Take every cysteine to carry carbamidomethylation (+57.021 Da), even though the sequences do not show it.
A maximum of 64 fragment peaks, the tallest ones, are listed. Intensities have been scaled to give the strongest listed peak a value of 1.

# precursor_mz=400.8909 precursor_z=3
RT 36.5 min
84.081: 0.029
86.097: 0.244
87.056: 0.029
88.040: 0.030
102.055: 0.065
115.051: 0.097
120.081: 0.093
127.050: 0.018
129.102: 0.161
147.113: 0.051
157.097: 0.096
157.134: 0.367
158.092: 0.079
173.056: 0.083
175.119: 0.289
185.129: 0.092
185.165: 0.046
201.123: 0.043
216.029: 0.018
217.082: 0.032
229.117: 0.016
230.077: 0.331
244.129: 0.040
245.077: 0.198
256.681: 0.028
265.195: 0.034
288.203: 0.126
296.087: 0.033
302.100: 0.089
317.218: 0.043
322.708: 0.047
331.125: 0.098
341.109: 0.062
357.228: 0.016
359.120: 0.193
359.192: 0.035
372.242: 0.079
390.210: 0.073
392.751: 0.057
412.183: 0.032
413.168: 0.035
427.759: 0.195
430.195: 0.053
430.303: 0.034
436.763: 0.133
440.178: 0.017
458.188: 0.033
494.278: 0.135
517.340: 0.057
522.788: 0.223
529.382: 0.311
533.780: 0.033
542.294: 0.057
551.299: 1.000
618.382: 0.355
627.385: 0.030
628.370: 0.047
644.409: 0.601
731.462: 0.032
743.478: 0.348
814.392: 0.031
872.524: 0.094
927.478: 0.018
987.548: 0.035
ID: VGGDEVDKLLR [near certain]
Modifications: none | Theoretical neutral mass: 1199.6510 Da | Matched intensity: 76% | Backbone bonds with an ion: 9 of 10 | Protein's organism: Frankia alni | Neutral mass: 1199.651 Da | Residues the ladder does not order: K8-L9
Matched peaks: 84.081 = imm(K-17), 86.097 = imm(L/I), 87.056 = internal-GG-28, 88.040 = imm(D), 102.055 = imm(E), 115.051 = internal-GG, 129.102 = a(2), 157.097 = b(2), 158.092 = y(1)-17, 173.056 = internal-GD, 175.119 = y(1), 201.123 = internal-EV-28, 217.082 = internal-DE-28, 229.117 = internal-EV, 230.077 = internal-GGD, 244.129 = internal-DK, 245.077 = internal-DE, 256.681 = y(4)-17^2, 265.195 = y(4)^2, 288.203 = y(2), 302.100 = internal-GDE, 322.708 = y(5)^2, 359.120 = internal-GGDE, 372.242 = y(6)^2, 427.759 = y(7)-18^2, 430.195 = a(5), 436.763 = y(7)^2, 440.178 = b(5)-18, 458.188 = b(5), 494.278 = y(8)^2, 522.788 = y(9)^2, 529.382 = y(4), 542.294 = y(10)-18^2, 551.299 = y(10)^2, 627.385 = y(5)-17, 644.409 = y(5), 743.478 = y(6), 872.524 = y(7), 987.548 = y(8)
Probable co-eluting peptide: ALTSLGLK (2+), giving 147.113 = y(1), 185.129 = b(2), 317.218 = y(3), 430.303 = y(4), 618.382 = y(6), 731.462 = y(7)

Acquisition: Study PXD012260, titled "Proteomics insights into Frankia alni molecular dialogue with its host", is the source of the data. This sample is of Frankia alni ACN14a origin. Recorded for this sample: strain: ACN14a. Digested with trypsin. The mass spectrometer was Q Exactive.